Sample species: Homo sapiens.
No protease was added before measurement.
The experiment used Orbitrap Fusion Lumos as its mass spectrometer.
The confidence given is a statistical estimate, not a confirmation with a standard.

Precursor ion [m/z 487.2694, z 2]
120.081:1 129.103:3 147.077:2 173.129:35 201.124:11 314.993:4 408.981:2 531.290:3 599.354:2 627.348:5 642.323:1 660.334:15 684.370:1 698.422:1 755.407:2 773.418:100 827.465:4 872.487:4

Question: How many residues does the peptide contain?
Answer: A total of 9 residues.

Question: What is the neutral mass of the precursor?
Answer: In daltons, 972.524, from (m/z − 1.00728) × 2.

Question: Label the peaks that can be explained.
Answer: 147.077: y2, 531.290: y5, 660.334: y6, 773.418: y7, 872.487: y8, 201.124: b2, 599.354: b5, 698.422: b6, 827.465: b7, 642.323: y6-H2O, 755.407: y7-H2O, 173.129: a2

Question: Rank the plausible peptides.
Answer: TVLERVEGA
Confidence: 0.99

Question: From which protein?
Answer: Proton-transporting V-type ATPase complex assembly regulator TMEM9 (TMEM9, Q9P0T7), residues 152 to 160.

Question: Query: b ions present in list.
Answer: b2, b5, b6 and b7.

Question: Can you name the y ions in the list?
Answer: y2, y5, y6, y7 and y8.